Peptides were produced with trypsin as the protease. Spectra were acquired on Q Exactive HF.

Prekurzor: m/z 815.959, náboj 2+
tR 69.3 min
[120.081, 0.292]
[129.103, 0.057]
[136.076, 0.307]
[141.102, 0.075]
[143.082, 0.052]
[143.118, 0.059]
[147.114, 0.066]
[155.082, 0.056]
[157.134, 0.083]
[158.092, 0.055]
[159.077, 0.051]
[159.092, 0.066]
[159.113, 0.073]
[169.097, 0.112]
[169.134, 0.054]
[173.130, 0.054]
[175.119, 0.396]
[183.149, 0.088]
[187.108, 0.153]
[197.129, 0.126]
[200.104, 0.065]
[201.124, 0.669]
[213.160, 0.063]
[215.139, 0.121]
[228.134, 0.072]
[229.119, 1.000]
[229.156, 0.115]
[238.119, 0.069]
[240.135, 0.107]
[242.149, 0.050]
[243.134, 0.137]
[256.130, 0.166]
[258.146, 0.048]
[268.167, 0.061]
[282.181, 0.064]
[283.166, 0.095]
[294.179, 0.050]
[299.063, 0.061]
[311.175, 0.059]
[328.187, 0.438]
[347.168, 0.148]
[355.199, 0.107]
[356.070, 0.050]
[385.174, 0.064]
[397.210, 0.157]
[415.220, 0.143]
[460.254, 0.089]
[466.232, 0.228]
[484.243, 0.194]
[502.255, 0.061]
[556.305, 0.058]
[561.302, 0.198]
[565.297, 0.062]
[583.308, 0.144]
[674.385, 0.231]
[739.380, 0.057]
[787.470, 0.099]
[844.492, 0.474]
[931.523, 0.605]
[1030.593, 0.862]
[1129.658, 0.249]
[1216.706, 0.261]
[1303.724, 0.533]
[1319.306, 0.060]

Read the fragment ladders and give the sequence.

For the precursor at m/z 815.959 in charge state 2+, the neutral mass is 1629.903 Da.

y ladder as read from the C-terminus, with water plus a proton (19.018) as the base:
y1 175.119: +156.101 = R
y3 347.168: +172.049 = possibly D + G
y4 460.254: +113.086 = L/I
y5 561.302: +101.048 = T
y6 674.385: +113.083 = L/I
y7 787.470: +113.085 = L/I
y8 844.492: +57.022 = G
y9 931.523: +87.031 = S
y10 1030.593: +99.070 = V
y11 1129.658: +99.065 = V
y13 1303.724: +174.066 = a gap consistent with S + S
Step from the last y ion to MH+: 327.19 = residues not identified by this step

From the N-terminus, the b series, with one proton (1.007) as its origin:
b2 229.119: +228.112 = possibly D + L/I, or E + V, or M + P
b3 328.187: +99.068 = V
b4 415.220: +87.033 = S
b5 502.255: +87.035 = S

So far the sequence reads <gap 228.112>VSSVVSGLLTL<gap 172.049>R, with masses in place of the unread parts. L = Leu or Ile.

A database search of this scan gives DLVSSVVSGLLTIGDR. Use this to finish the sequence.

- DL: calculated 228.111, observed 228.112
- GD: calculated 172.048, observed 172.049
Its calculated mass is 1629.894 Da, and the precursor gives 1629.903.

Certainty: 0.99
Peaks accounted for: 158.092 y1-NH3; 159.113 internal-VS-CO; 169.097 internal-VS-H2O; 175.119 y1; 187.108 internal-VS; 197.129 internal-LT-H2O; 201.124 a2; 213.160 internal-LV; 215.139 internal-LT; 229.119 b2; 240.135 internal-SGL-H2O; 258.146 internal-SGL; 328.187 b3; 347.168 y3; 397.210 b4-H2O; 415.220 b4; 460.254 y4; 484.243 b5-H2O; 502.255 b5; 561.302 y5; 583.308 b6-H2O; 674.385 y6; 787.470 y7; 844.492 y8; 931.523 y9; 1030.593 y10; 1129.658 y11; 1303.724 y13